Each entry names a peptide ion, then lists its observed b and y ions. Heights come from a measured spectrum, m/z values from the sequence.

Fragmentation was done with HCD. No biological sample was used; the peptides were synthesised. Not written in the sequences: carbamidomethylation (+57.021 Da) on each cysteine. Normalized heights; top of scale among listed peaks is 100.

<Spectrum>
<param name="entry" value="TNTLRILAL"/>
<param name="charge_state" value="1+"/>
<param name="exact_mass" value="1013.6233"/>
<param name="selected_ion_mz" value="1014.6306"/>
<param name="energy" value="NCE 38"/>
<mz>216.0979 317.1456 430.2296 585.4083 586.3307 698.4923 699.4148 812.4988 883.5359 913.5829</mz>
<rel>100 94 16 16 82 10 18 12 21 9</rel>
<label>"b2" "b3" "b4" "y5" "b5" "y6" "b6" "b7" "b8" "y8"</label>
</Spectrum>

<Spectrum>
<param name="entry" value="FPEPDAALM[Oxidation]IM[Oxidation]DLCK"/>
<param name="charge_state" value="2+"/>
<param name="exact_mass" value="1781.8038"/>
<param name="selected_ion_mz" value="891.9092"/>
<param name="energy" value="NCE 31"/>
<mz>147.1128 245.1284 307.1435 374.1711 420.2275 535.2545 586.2507 657.2878 682.2899 705.3273 728.3250 795.3739 818.3750 841.4091 942.4093 988.4445 1055.4934 1101.5286 1126.5305 1197.5676 1248.5640 1312.5946 1363.5908 1409.6473 1538.6899</mz>
<rel>30 89 100 89 32 26 15 12 26 80 21 25 34 22 38 23 42 7 18 22 18 12 6 61 16</rel>
<label>"y1" "b2" "y2" "b3" "y3" "y4" "b5" "b6" "y5" "y12^2" "b7" "y6" "y14^2" "b8" "y7" "b9" "y8" "b10" "y9" "y10" "b11" "y11" "b12" "y12" "y13"</label>
</Spectrum>

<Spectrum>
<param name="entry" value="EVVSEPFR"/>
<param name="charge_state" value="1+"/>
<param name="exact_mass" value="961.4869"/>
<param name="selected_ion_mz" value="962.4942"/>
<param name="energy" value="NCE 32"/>
<mz>175.1190 229.1183 328.1867 415.2187 419.2401 548.2827 635.3148 734.3832 833.4516</mz>
<rel>38 20 8 5 100 6 6 6 25</rel>
<label>"y1" "b2" "b3" "b4" "y3" "y4" "y5" "y6" "y7"</label>
</Spectrum>

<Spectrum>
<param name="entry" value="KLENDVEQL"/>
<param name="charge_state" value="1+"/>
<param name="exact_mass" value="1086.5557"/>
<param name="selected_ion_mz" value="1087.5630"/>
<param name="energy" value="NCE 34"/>
<mz>132.1019 242.1863 260.1605 371.2289 389.2031 485.2718 600.2988 699.3672 717.3414 828.4098 846.3840 956.4683 959.4680</mz>
<rel>2 15 14 35 8 24 100 74 3 62 2 31 1</rel>
<label>"y1" "b2" "y2" "b3" "y3" "b4" "b5" "b6" "y6" "b7" "y7" "b8" "y8"</label>
</Spectrum>

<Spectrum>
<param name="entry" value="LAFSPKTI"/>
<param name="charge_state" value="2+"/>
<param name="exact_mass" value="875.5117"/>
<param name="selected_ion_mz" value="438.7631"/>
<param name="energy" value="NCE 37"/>
<mz>132.1019 185.1284 229.6523 233.1496 361.2445 458.2973 545.3293 692.3978 745.4243 763.4349</mz>
<rel>13 87 5 25 45 100 32 6 4 10</rel>
<label>"y1" "b2" "y4^2" "y2" "y3" "y4" "y5" "y6" "b7" "y7"</label>
</Spectrum>

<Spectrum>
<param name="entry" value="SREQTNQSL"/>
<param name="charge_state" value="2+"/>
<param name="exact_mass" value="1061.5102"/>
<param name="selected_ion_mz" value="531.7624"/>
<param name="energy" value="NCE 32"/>
<mz>132.1019 219.1339 244.1404 301.6483 358.6697 373.1830 422.6990 466.2150 501.2416 602.2892 716.3322 844.3907 931.4228</mz>
<rel>41 74 11 7 15 13 31 12 45 48 100 100 27</rel>
<label>"y1" "y2" "b2" "b5^2" "b6^2" "b3" "b7^2" "b8^2" "b4" "b5" "b6" "b7" "b8"</label>
</Spectrum>

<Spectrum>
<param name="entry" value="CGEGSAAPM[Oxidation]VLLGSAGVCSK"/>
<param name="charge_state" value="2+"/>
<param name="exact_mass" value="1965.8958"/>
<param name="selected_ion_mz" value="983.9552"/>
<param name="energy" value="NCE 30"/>
<mz>147.1128 218.0594 234.1448 347.1020 394.1755 404.1234 493.2439 550.2654 562.1926 621.3025 633.2297 667.8440 708.3345 765.3560 878.4400 991.5241 1090.5925 1334.6807 1405.7178</mz>
<rel>8 6 6 18 33 7 6 24 7 19 15 27 17 76 48 42 14 100 15</rel>
<label>"y1" "b2" "y2" "b3" "y3" "b4" "y4" "y5" "b6" "y6" "b7" "y13^2" "y7" "y8" "y9" "y10" "y11" "y13" "y14"</label>
</Spectrum>

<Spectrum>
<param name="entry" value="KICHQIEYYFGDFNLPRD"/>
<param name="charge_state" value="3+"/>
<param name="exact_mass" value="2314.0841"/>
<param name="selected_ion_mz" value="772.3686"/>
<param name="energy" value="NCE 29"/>
<mz>134.0448 242.1863 290.1459 334.1709 381.2007 387.1987 390.7129 402.2169 455.2342 500.2827 536.7659 539.2759 540.7591 614.3256 618.2975 622.2908 667.3344 691.8317 720.3425 761.3940 777.8559 780.4185 851.3901 876.4210 908.4116 909.4611 933.4424 957.4445 964.9536 1037.4598 1072.5244 1080.5109 1235.5878 1243.5742 1382.6561 1406.6376</mz>
<rel>1 1 3 20 1 48 13 2 61 17 71 9 6 27 39 3 14 12 3 39 10 12 2 23 3 22 100 1 2 1 24 63 12 16 1 4</rel>
<label>"y1" "b2" "y2" "b5^2" "y6^2" "y3" "b6^2" "b3" "b7^2" "y4" "b8^2" "b4" "y9^2" "y5" "b9^2" "y10^2" "b5" "b10^2" "b11^2" "y6" "b12^2" "b6" "b13^2" "y7" "b14^2" "b7" "y8" "y15^2" "b15^2" "y16^2" "b8" "y9" "b9" "y10" "b10" "y11"</label>
</Spectrum>